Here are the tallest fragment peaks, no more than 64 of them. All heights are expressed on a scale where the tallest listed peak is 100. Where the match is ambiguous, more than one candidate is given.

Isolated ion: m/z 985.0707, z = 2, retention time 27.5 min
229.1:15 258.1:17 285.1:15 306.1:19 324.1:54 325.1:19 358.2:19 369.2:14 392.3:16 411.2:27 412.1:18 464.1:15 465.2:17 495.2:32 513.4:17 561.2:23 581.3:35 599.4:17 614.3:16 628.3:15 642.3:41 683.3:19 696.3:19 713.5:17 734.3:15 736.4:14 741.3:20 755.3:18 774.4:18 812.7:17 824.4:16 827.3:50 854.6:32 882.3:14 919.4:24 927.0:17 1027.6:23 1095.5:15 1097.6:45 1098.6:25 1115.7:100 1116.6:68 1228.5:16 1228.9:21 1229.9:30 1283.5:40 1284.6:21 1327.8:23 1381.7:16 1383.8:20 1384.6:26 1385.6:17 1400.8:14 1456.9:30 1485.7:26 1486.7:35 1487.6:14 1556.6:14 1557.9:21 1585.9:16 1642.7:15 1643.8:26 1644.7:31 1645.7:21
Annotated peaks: 1115.7 = y11; 1116.6 = y11+i; 642.3 = b6; 495.2 = b5-H2O; 854.6 = b8; 1456.9 = y14; 919.4 = y9; 1327.8 = y13; 1228.9 = y12; 741.3 = b7; 513.4 = b5; 713.5 = a7; 1585.9 = y15; 614.3 = a6; 392.3 = y4; 734.3 = y7
Potential peptides:
#1 VGVKEEVLPVGKLTQTSGK: 90%
Molecular formula: C87H153N23O28
Error: +0.7 ppm
Bonds covered: 8 of 18
Precursor neutral mass: 1968.127 Da

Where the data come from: Source organism: Homo sapiens. Protease: trypsin. Spectra were acquired by HCD fragmentation; the instrument was LTQ Orbitrap. MS2 resolution: low (0.5 m/z tolerance).